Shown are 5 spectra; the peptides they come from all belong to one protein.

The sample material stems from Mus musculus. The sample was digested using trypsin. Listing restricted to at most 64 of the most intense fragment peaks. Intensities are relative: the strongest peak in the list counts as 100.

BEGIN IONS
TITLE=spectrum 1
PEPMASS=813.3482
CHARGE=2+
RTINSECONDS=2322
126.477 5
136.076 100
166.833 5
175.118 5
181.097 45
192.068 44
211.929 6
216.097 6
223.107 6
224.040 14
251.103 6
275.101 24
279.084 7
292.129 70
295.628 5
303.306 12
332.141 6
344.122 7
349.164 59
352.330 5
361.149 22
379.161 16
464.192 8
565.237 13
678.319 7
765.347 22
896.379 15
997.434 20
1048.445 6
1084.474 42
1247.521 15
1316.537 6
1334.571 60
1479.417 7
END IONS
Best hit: YQSYSTMSITDC(pam)R
Confidence in the match: confident, 99%
Fragment matches:
175.118	y1
349.164	y2
464.192	y3
565.237	y4
678.319	y5
765.347	y6
997.434	y8
1084.474	y9
1247.521	y10
1334.571	y11
292.129	b2
379.161	b3
332.141	y2-17
275.101	b2-17
361.149	b3-18
216.097	int QS
223.107	int SY-28
251.103	int SY
136.076	imm. Y

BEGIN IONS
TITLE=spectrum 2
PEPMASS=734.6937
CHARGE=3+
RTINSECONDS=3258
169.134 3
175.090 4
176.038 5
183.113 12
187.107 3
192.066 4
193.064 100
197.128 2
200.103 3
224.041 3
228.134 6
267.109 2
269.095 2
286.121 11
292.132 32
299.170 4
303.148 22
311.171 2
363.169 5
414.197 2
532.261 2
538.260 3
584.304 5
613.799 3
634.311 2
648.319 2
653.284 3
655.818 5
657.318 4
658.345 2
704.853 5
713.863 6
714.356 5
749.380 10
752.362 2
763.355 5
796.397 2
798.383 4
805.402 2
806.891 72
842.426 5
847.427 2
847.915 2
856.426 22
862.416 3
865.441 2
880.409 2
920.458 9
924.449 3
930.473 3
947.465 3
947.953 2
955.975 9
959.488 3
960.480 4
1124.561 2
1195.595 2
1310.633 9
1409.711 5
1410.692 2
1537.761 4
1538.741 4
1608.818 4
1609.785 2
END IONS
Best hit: C(pam)KPVNTFVHESLADVQAVC(pam)
Confidence in the match: confident, 99%
Fragment matches:
193.064	y1
292.132	y2
363.169	y3
303.148	b2
714.356	b6
613.799	b10^2+
657.318	b11^2+
713.863	b12^2+
749.380	b13^2+
806.891	b14^2+
856.426	b15^2+
920.458	b16^2+
955.975	b17^2+
286.121	b2-17
648.319	b11-18^2+
704.853	b12-18^2+
798.383	b14-17^2+
847.427	b15-18^2+
847.915	b15-17^2+
947.465	b17-17^2+
169.134	int PV-28
197.128	int PV
200.103	int QA
228.134	int VQ
267.109	int HE
299.170	int VQA
311.171	int PVN
414.197	int ADVQ

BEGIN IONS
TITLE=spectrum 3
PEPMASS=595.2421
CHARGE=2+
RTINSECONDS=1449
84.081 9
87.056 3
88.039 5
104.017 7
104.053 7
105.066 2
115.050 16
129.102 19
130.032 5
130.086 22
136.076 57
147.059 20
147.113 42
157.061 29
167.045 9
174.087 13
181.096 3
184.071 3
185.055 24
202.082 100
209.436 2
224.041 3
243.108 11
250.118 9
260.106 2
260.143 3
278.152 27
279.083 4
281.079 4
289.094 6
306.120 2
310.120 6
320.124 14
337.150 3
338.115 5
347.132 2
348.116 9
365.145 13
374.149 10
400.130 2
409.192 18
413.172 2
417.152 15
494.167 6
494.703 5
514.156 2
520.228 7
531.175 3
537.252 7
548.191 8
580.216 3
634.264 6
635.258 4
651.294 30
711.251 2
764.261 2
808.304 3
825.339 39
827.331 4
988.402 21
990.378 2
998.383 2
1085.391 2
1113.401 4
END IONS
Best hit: SNYC(pam)NQMMK
Confidence in the match: confident, 99%
Fragment matches:
147.113	y1
278.152	y2
409.192	y3
537.252	y4
651.294	y5
825.339	y6
413.172	y6^2+
988.402	y7
494.703	y7^2+
202.082	b2
365.145	b3
129.102	y1-18
130.086	y1-17
260.143	y2-18
520.228	y4-17
634.264	y5-17
184.071	b2-18
185.055	b2-17
347.132	b3-18
348.116	b3-17
764.261	b6-17
174.087	a2
337.150	a3
243.108	int NQ
260.106	int QM
289.094	int C(pam)N
310.120	int YC(pam)-28
338.115	int YC(pam)
374.149	int NQM
417.152	int C(pam)NQ
548.191	int C(pam)NQM
580.216	int YC(pam)NQ
84.081	imm. K-17
87.056	imm. N
104.053	imm. M
136.076	imm. Y

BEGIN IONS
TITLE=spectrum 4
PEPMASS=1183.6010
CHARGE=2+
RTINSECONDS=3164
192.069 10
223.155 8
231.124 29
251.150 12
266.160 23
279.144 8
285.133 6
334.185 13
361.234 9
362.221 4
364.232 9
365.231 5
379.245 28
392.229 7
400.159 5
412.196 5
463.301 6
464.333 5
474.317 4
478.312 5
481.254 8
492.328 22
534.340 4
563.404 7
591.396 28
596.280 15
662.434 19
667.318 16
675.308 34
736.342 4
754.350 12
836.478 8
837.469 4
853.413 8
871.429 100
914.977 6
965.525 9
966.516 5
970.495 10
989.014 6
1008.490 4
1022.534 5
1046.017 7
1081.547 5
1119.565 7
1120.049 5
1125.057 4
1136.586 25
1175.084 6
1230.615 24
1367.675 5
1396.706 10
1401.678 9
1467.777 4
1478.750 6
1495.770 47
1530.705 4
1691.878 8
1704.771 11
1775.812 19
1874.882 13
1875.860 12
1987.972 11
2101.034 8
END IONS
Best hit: KHIIVAC(pam)EGNPYVPVHFDASV
Confidence in the match: confident, 99%
Fragment matches:
675.308	y6
871.429	y8
970.495	y9
1230.615	y11
1401.678	y13
1530.705	y14
1704.771	y15
1775.812	y16
1874.882	y17
1987.972	y18
2101.034	y19
1119.565	y20^2+
266.160	b2
379.245	b3
492.328	b4
591.396	b5
662.434	b6
836.478	b7
965.525	b8
1022.534	b9
1136.586	b10
1396.706	b12
1495.770	b13
1691.878	b15
914.977	b16^2+
1046.017	b18^2+
1081.547	b19^2+
1125.057	b20^2+
853.413	y8-18
361.234	b3-18
362.221	b3-17
474.317	b4-18
1478.750	b13-17
464.333	a4
563.404	a5
1467.777	a13
1175.084	precursor-17^2+
223.155	int HI-28
251.150	int HI
285.133	int HF
334.185	int PVH
364.232	int HII
400.159	int HFD
463.301	int HIIV
481.254	int PVHF
596.280	int PVHFD
667.318	int PVHFDA

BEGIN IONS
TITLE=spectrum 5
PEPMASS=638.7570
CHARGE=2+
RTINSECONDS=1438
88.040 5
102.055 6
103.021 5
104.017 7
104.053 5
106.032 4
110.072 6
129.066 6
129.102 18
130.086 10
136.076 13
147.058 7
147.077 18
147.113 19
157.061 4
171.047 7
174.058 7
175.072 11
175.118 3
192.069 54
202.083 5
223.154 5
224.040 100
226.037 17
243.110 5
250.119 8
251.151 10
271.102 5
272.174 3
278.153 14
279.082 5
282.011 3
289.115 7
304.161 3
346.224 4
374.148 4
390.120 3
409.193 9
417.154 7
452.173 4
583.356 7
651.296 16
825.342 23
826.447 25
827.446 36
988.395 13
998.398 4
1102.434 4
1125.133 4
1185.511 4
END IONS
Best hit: SSNYC(pam)NQMMK
Confidence in the match: confident, 99%
Fragment matches:
147.113	y1
278.153	y2
409.193	y3
651.296	y5
825.342	y6
988.395	y7
175.072	b2
289.115	b3
452.173	b4
129.102	y1-18
130.086	y1-17
157.061	b2-18
271.102	b3-18
147.077	a2
374.148	int NQM
417.154	int C(pam)NQ
104.053	imm. M
136.076	imm. Y

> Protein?
Ribonuclease pancreatic (RNASE1, P61823, Bos taurus).

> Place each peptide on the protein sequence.
SSNYCNQMMK (48-57), SNYCNQMMK (49-57), CKPVNTFVHESLADVQAVC (66-84), YQSYSTMSITDCR (99-111), KHIIVACEGNPYVPVHFDASV (130-150).

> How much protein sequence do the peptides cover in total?
Coverage: 63 of 150 residues, 42%.